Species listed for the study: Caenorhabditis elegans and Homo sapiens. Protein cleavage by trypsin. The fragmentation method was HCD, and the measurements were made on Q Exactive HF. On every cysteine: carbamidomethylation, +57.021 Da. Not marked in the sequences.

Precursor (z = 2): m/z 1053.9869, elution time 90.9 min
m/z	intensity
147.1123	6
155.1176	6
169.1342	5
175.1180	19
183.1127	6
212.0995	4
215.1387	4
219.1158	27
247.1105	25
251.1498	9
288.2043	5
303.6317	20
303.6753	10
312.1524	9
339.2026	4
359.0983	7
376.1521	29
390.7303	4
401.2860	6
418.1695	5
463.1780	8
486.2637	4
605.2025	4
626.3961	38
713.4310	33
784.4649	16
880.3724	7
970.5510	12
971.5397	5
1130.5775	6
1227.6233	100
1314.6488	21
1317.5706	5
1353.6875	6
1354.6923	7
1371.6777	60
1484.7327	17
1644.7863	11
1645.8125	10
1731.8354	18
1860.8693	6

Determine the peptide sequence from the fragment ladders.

The precursor's neutral mass is 2105.959 Da, given m/z 1053.9869 and charge 2+.

y series read C-terminus first; origin at water plus a proton (19.018):
y1 175.1180: +156.1002 = R
y2 288.2043: +113.0863 = L/I
y3 401.2860: +113.0817 = L/I
y5 626.3961: +225.1101 = a gap, perhaps P + Q
y6 713.4310: +87.0349 = S
y7 784.4649: +71.0339 = A
y8 970.5510: +186.0861 = W
y9 1130.5775: +160.0265 = C(+57.02)
y10 1227.6233: +97.0458 = P
y11 1314.6488: +87.0255 = S
y12 1371.6777: +57.0289 = G
y14 1644.7863: +273.1086 = a gap, perhaps C(+57.02) + L/I, or S + W
y15 1731.8354: +87.0491 = S
y16 1860.8693: +129.0339 = E
Remaining mass between the last y ion and MH+: 246.10 = a gap, perhaps M(+15.99) + V

b series, N-terminal end first, starting from the mass of a proton (1.007):
b2 247.1105: +246.1032 = a gap, perhaps M(+15.99) + V
b3 376.1521: +129.0416 = E
b4 463.1780: +87.0259 = S

Partial sequence: [246.1032 Da]ES[273.1086 Da]GSPCWAS[225.1101 Da]LLR. Each L may be isoleucine.

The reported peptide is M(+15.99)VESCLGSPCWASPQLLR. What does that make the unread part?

246.1032: M(+15.99)V, 246.104 by calculation
273.1086: C(+57.02)L, 273.115 by calculation
225.1101: PQ, 225.111 by calculation
Its calculated mass is 2105.970 Da, and the precursor gives 2105.959.

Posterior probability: 0.99
Matched peaks: y1 = 175.1180, b2-64 = 183.1127, a2 = 219.1158, b2 = 247.1105, y2 = 288.2043, b3-64 = 312.1524, PQL internal = 339.2026, b3 = 376.1521, y3 = 401.2860, b4 = 463.1780, b5-18 = 605.2025, y5 = 626.3961, y6 = 713.4310, y7 = 784.4649, y8 = 970.5510, y9 = 1130.5775, y10 = 1227.6233, y11 = 1314.6488, y12-18 = 1353.6875, y12-18+i = 1354.6923, y12 = 1371.6777, y14 = 1644.7863, y15 = 1731.8354, y16 = 1860.8693